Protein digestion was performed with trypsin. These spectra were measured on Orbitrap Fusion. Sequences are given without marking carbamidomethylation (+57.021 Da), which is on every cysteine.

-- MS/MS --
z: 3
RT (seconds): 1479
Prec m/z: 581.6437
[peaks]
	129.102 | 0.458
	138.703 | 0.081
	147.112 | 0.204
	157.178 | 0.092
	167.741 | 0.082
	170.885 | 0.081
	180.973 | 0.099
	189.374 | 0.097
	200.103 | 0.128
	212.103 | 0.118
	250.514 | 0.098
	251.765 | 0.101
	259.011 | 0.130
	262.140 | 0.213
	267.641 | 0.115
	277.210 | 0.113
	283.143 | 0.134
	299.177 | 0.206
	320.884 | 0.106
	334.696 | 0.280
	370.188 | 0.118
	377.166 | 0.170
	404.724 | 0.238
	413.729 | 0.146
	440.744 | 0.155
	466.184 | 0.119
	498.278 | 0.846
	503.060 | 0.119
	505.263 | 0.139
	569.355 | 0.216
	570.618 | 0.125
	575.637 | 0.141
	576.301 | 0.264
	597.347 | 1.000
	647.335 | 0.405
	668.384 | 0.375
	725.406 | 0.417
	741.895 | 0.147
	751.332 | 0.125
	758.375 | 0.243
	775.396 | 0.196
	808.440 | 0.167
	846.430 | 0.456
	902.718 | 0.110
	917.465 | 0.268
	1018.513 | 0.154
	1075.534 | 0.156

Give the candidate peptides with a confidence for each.
RAAGAAVAGTAAQAAKDDK
Certainty: confident

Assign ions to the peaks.
y1 147.11
y2 262.14
y3 377.17
y4 505.26
y5 576.30
y6 647.34
y7 775.40
y8 846.43
y9 917.47
y10 1018.51
y11 1075.53
b3 299.18
b6 498.28
b7 597.35
b8 668.38
b8²⁺ 334.70
b9 725.41
b10²⁺ 413.73
y1-H2O 129.10
y7-NH3 758.38
b10-H2O 808.44
b10-H2O²⁺ 404.72
a7 569.36
parent-H2O³⁺ 575.64
AQ internal 200.10

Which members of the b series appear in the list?
b3, b6, b7, b8, b9 and b10.